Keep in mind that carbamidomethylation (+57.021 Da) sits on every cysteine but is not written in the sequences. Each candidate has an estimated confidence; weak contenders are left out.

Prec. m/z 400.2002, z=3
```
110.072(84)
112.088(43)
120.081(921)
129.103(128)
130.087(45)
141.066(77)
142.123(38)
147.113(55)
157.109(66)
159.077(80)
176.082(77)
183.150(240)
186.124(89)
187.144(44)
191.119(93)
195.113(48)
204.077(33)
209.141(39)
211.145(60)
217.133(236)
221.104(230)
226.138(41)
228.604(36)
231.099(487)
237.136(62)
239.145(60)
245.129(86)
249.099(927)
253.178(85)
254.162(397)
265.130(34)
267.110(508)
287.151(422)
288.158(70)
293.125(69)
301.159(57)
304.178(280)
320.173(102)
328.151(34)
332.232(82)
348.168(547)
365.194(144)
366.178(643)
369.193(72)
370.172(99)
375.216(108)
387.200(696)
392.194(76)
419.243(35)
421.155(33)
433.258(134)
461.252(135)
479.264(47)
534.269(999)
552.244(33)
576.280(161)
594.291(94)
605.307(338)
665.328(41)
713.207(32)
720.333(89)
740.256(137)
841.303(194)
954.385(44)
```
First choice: EHVIDAFRPD
Est. probability: 99%
Not ruled out: none close
PTMs: none; Molecular formula: C53H79N15O17; Monoisotopic mass: 1197.5778 Da; Precursor error: +0.8 ppm; Backbone bonds with an ion: 7 of 9; Taxon: Homo sapiens; Precursor neutral mass: 1197.579 Da
Marked peaks: immonium H (110.072) | immonium R-NH3 (112.088) | immonium F (120.081) | int HV-CO (209.141) | y(2) (231.099) | int HV (237.136) | b(2)-H2O (249.099) | int RP (254.162) | b(2) (267.110) | int FR (304.178) | b(3)-H2O (348.168) | b(3) (366.178) | y(3)-H2O (369.193) | y(3)-NH3 (370.172) | int AFR (375.216) | y(3) (387.200) | b(4)-H2O (461.252) | b(4) (479.264) | y(4) (534.269) | b(5)-H2O (576.280) | b(5) (594.291) | y(5) (605.307) | b(6) (665.328) | y(6) (720.333)

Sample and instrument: Derived from Homo sapiens. Precursors were fragmented using HCD.